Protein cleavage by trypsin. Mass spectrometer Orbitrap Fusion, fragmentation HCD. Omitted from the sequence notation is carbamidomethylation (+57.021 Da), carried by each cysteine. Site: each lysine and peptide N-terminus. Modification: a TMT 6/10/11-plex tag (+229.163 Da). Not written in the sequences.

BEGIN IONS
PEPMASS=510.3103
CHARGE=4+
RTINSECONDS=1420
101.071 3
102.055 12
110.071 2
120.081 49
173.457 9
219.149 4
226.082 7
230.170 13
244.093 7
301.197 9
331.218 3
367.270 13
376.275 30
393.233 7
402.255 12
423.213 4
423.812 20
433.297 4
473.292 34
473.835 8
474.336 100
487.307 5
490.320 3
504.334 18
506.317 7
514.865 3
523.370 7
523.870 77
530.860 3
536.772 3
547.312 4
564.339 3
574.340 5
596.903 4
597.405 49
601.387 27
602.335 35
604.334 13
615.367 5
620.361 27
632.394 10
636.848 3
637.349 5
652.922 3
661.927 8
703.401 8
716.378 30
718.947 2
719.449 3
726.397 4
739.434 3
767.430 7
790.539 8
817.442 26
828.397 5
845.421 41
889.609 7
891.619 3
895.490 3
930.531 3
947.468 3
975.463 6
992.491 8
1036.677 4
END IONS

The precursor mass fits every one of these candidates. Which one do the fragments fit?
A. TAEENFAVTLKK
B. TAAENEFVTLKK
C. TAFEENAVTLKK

B. Matched b and y ions by option: 8 for A, 15 for B and 8 for C.

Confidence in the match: 99%
Assignments: immonium E (102.055); immonium F (120.081); int(EN-H2O) (226.082); intact tag (230.170); int(EN) (244.093); b1 (331.218); y2 2+ (367.270); y1 (376.275); b2 (402.255); y3 2+ (423.812); b3 (473.292); y4 2+ (474.336); y5-H2O 2+ (514.865); y5 2+ (523.870); a4 (574.340); y6 2+ (597.405); b4 (602.335); y7-H2O 2+ (652.922); y7 2+ (661.927); b5 (716.378); y8 2+ (718.947); y8 2+ 13C (719.449); b6-NH3 (828.397); b6 (845.421); b7-NH3 (975.463); b7 (992.491)